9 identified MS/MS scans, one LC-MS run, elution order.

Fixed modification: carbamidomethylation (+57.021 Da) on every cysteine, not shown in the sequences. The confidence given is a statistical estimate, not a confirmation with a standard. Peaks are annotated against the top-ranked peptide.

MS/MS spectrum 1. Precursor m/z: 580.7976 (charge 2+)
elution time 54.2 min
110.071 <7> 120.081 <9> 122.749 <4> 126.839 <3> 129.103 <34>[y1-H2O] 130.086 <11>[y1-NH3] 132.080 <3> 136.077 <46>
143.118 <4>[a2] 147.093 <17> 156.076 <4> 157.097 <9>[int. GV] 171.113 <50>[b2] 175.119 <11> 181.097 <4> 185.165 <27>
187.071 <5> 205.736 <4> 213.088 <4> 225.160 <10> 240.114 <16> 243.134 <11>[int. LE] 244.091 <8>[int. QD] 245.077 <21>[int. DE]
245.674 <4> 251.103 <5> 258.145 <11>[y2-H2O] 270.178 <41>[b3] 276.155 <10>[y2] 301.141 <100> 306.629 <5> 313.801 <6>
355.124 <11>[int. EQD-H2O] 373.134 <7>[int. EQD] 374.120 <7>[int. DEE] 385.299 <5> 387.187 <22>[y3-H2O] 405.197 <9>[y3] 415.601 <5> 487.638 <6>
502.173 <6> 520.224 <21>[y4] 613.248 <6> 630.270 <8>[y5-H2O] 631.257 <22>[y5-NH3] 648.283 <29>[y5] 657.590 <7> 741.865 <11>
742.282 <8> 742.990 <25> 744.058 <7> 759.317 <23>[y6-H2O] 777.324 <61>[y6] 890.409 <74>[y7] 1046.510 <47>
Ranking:
1) IGVLEQDEEK at M+1 | almost certain, 99%
Modifications: none | Monoisotopic mass: 1158.5768 Da | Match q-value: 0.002

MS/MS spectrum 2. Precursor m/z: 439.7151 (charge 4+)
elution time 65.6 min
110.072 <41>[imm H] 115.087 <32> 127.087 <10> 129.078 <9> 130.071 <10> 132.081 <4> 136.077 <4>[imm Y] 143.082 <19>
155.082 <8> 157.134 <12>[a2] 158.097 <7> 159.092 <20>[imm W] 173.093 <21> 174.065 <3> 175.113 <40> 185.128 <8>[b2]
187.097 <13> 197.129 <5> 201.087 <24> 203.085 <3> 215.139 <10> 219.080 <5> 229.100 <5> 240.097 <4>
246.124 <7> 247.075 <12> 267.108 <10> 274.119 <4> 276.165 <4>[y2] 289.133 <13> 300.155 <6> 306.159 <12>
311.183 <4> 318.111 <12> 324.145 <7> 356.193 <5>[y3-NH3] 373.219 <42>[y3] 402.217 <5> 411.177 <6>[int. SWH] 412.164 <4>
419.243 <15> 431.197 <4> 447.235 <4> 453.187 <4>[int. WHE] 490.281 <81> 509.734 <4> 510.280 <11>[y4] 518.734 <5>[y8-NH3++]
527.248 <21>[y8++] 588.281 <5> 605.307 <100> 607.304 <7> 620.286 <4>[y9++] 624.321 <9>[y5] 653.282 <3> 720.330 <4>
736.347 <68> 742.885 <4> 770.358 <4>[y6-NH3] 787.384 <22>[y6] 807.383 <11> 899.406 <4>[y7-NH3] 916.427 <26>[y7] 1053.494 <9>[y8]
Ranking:
1) IAELSWHEYNHPTR at M+3 | highly likely, 90%
Modifications: none | Monoisotopic mass: 1751.8380 Da

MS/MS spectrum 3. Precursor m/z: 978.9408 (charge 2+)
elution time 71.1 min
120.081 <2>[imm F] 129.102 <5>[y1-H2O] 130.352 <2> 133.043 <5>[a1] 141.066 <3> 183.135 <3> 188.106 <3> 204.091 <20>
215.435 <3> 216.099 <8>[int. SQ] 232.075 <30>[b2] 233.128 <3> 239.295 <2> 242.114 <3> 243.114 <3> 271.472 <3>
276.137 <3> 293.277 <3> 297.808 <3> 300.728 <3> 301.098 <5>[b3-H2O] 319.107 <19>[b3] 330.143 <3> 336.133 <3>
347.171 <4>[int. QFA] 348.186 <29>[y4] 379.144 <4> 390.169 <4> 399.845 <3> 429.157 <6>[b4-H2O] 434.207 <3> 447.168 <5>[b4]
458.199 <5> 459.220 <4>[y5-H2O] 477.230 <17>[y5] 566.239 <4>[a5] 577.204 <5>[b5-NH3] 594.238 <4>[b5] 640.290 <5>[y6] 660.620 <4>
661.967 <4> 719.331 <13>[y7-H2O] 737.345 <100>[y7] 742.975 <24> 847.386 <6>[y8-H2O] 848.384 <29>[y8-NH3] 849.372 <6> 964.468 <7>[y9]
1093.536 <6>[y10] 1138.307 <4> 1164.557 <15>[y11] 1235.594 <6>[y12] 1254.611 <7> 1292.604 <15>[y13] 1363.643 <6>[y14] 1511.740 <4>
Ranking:
1) CASQFAGAAEVQPYEGSGK | almost certain, 99%
Modifications: only the fixed ones | Monoisotopic mass: 1955.8683 Da | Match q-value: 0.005 | Specificity: one end was not made by the enzyme

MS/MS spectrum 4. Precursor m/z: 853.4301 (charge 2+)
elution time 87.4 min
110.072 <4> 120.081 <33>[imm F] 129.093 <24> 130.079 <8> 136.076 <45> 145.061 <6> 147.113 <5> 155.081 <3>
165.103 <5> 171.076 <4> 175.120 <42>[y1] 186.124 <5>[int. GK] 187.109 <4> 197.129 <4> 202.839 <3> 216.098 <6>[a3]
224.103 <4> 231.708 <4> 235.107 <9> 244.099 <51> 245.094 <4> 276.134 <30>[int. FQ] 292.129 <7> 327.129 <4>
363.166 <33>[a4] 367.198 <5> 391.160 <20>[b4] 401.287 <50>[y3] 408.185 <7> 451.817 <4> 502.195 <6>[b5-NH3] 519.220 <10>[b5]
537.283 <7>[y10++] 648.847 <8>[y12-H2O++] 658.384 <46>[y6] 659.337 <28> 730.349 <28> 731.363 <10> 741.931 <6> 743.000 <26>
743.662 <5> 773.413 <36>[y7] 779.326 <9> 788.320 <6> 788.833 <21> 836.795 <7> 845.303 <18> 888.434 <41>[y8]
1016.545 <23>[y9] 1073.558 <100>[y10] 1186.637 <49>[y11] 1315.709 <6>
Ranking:
1) AGDFQLGKDDAADLIR at M+1 | almost certain, 98%
Modifications: none | Monoisotopic mass: 1703.8479 Da | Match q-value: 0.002

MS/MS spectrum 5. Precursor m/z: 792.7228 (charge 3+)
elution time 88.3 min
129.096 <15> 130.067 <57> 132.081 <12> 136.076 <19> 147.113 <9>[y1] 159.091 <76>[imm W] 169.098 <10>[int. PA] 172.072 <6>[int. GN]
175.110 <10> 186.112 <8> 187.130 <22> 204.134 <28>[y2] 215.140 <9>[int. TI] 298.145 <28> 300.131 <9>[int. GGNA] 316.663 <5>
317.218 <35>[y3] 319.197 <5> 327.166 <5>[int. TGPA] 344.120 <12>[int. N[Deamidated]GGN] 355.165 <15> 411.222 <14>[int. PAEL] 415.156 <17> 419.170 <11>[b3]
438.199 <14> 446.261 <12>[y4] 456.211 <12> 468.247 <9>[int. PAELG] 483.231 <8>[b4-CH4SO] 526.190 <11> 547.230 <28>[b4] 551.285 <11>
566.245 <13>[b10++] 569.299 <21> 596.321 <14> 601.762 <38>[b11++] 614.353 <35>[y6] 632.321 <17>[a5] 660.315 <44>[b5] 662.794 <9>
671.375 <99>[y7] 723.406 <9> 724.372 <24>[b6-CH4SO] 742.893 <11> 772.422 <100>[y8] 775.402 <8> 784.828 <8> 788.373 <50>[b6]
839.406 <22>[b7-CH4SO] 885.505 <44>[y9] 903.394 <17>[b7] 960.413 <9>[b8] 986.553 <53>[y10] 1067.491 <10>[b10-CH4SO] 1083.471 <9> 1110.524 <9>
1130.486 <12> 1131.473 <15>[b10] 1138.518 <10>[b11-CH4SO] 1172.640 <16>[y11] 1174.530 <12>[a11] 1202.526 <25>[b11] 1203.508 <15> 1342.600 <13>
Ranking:
1) M[Oxidation]RDQIQN[Deamidated]GGNAWTITGPAELGK at M+2 | highly likely, 90%
Modifications: oxidation on M1 and deamidation on N7 | Monoisotopic mass: 2373.1383 Da

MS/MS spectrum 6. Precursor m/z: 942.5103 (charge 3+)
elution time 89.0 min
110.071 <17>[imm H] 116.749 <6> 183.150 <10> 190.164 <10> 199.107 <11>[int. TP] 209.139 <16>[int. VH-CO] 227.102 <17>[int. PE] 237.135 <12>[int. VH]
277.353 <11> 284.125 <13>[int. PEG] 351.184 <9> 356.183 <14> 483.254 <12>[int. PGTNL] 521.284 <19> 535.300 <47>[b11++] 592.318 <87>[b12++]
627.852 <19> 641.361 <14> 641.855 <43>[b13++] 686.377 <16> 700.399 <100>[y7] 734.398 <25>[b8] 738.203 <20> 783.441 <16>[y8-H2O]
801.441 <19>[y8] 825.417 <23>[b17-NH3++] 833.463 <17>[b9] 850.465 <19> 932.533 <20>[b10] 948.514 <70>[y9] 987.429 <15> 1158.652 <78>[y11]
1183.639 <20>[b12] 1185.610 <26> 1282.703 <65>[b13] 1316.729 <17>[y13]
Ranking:
1) AAGGQIVHVVHNVPEGTPIFTPGTNLAK at M+1 | highly likely, 90%
Modifications: none | Monoisotopic mass: 2823.5032 Da | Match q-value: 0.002

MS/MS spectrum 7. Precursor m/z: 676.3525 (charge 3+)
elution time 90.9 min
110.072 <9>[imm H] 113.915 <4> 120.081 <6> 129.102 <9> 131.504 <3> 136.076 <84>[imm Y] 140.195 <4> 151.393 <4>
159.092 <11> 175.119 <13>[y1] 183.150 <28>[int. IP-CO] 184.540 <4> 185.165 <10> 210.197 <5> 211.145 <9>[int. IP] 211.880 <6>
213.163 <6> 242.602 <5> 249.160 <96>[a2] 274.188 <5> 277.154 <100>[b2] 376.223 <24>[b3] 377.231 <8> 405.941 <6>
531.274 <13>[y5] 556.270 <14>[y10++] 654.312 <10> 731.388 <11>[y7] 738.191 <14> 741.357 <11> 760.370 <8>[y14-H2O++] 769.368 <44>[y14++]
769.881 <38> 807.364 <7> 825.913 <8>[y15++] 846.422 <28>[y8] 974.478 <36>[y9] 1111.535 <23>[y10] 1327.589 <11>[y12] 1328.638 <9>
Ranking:
1) YLVIPISEHQDTVGPMAR at M+1 | almost certain, 99%
Modifications: none | Monoisotopic mass: 2025.0353 Da | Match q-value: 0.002

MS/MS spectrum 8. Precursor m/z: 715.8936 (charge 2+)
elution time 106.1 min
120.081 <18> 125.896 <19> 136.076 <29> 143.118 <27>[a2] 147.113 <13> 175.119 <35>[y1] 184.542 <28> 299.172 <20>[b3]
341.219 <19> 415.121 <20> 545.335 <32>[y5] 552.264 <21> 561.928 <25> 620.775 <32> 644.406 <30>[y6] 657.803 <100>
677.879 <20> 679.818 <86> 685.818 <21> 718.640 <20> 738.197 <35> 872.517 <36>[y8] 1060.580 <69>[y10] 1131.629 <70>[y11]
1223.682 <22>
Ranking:
1) AVQAGMDIVLASVR at M+1 | highly likely, 90%
Modifications: none | Monoisotopic mass: 1428.7759 Da | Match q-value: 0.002

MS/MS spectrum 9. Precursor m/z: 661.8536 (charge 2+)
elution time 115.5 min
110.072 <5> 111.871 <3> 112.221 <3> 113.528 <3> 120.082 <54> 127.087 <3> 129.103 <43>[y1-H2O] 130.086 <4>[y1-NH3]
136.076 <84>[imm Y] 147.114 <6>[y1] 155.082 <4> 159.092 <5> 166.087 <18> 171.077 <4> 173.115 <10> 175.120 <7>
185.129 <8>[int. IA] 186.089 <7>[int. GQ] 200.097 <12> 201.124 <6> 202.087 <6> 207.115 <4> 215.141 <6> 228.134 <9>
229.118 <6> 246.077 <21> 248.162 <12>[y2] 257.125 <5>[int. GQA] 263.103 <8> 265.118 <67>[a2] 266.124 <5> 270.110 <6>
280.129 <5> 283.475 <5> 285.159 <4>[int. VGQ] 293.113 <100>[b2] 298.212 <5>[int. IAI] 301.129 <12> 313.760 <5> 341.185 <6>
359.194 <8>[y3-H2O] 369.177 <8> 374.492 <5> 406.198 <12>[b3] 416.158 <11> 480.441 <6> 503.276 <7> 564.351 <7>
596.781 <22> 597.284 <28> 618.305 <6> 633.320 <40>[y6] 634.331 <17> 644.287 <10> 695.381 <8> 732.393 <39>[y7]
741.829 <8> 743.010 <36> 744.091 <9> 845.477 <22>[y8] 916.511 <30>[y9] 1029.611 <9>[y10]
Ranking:
1) YEIAIVGQAETK at M+1 | almost certain, 99%
Modifications: none | Monoisotopic mass: 1320.6925 Da | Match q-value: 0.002

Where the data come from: Species sampled: Cercospora armoraciae. Recorded for this sample: material: hyphal exudate droplets; medium: potato dextrose agar; time: 20 days growth. The digesting enzyme was trypsin. Analysis was carried out on Orbitrap Fusion Lumos.